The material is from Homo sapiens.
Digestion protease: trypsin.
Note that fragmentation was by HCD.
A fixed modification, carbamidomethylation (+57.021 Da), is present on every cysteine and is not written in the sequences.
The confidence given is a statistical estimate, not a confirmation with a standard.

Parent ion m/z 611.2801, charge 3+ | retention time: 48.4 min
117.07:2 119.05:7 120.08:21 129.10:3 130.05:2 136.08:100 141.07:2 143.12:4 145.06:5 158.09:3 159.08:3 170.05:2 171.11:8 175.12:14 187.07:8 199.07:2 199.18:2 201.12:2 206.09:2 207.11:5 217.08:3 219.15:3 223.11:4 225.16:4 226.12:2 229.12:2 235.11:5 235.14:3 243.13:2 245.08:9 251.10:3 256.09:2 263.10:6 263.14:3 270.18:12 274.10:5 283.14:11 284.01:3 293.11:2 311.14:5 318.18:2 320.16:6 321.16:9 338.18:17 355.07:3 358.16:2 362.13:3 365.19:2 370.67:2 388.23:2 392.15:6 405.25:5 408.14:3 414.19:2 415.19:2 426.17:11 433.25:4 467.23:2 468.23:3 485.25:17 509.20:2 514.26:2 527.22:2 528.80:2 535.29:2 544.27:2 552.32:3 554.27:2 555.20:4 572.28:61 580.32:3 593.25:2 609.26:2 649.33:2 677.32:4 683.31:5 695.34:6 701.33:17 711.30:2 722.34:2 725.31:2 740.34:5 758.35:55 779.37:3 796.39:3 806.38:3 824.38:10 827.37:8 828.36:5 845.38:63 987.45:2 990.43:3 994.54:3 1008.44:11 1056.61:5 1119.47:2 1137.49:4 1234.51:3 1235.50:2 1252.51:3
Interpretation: LGVYFDEYSGESFYR, probability 99%
Modified residues: none; Molecular formula: C86H114N18O27; Calculated monoisotopic mass: 1830.8101 Da; Share of listed intensity explained: 86%; Cleavages seen: 13 of 14; From protein: Probable arginine--tRNA ligase, mitochondrial (RARS2, Q5T160); Organism: Homo sapiens; Observed mass: 1830.818 Da
Peak identities: 117.07 is int SG-CO, 120.08 is Imm-F, 136.08 is Imm-Y, 143.12 is a2, 145.06 is int SG, 158.09 is y1-NH3, 159.08 is int GE-CO, 171.11 is b2, 175.12 is y1, 187.07 is int GE, 199.07 is int ES-H2O, 207.11 is int SF-CO, 217.08 is int ES, 223.11 is int YS-CO, 235.11 is int SF, 243.13 is y3++, 245.08 is int DE, 251.10 is int YS, 256.09 is int SGE-H2O, 263.10 is int FD, 270.18 is b3, 274.10 is int SGE, 283.14 is int YF-CO, 293.11 is int EY, 311.14 is int YF, 320.16 is int GVY, 321.16 is y2-NH3, 338.18 is y2, 370.67 is y6-H2O++, 392.15 is int FDE, 405.25 is a4, 408.14 is int DEY, 414.19 is y7-H2O++, 426.17 is int YFD, 433.25 is b4, 467.23 is int GVYF, 468.23 is y3-NH3, 485.25 is y3, 527.22 is int ESFY, 552.32 is a5, 554.27 is y4-H2O, 572.28 is y4, 580.32 is b5, 683.31 is y5-H2O, 695.34 is b6, 701.33 is y5, 740.34 is y6-H2O, 758.35 is y6, 796.39 is a7, 806.38 is b7-H2O, 824.38 is b7, 827.37 is y7-H2O, 828.36 is y7-NH3, 845.38 is y7, 987.45 is b8, 990.43 is y8-H2O, 1008.44 is y8, 1119.47 is y9-H2O, 1137.49 is y9, 1234.51 is y10-H2O, 1235.50 is y10-NH3, 1252.51 is y10